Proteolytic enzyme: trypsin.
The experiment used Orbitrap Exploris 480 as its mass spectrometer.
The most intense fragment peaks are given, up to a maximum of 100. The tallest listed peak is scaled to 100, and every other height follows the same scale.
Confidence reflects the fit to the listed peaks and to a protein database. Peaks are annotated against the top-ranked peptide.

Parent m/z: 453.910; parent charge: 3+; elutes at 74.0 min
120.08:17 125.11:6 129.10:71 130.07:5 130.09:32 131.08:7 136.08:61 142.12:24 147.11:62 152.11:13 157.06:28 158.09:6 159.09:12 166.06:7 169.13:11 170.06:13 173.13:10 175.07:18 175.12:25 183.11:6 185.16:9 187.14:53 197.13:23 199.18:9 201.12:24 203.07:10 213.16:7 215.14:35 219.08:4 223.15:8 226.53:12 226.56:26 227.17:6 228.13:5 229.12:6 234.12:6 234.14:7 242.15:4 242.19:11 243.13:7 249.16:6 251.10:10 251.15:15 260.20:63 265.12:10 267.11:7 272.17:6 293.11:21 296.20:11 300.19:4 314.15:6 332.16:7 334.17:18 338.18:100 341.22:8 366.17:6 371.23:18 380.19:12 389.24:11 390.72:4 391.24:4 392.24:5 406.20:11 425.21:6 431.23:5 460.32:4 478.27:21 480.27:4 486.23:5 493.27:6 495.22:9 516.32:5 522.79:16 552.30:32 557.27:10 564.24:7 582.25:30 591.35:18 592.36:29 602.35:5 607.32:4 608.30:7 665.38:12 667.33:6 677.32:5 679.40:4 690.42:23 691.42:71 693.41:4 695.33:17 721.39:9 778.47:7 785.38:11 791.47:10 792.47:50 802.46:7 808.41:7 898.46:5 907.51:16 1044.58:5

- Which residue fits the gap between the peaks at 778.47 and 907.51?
  The interval measures 129.04 and matches glutamate (E), residue mass 129.04.

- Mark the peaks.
  129.10 y1-H2O; 260.20 y2; 147.11 y1; 136.08 imm Y; 552.30 y4; 130.09 y1-NH3; 582.25 b5; 371.23 y3-H2O; 175.07 a2; 695.33 b6; 907.51 y7; 522.79 y8^2; 380.19 LHE internal; 665.38 y5; 389.24 y3; 242.19 y2-H2O; 406.20 LYE internal; 203.07 b2; 495.22 DLHE internal; 778.47 y6; 808.41 b7; 564.24 b5-H2O; 366.17 DLH internal; 493.27 LHEL internal; 677.32 b6-H2O; 1044.58 y8; 607.32 b10^2

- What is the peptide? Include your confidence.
  - SDLHELLYELK	confident, 99%
Apparently also in the isolation window: LTVLSMLK (2+), giving 215.14 b2; 391.24 y3; 478.27 y4; 591.35 y5; 690.42 y6; 791.47 y7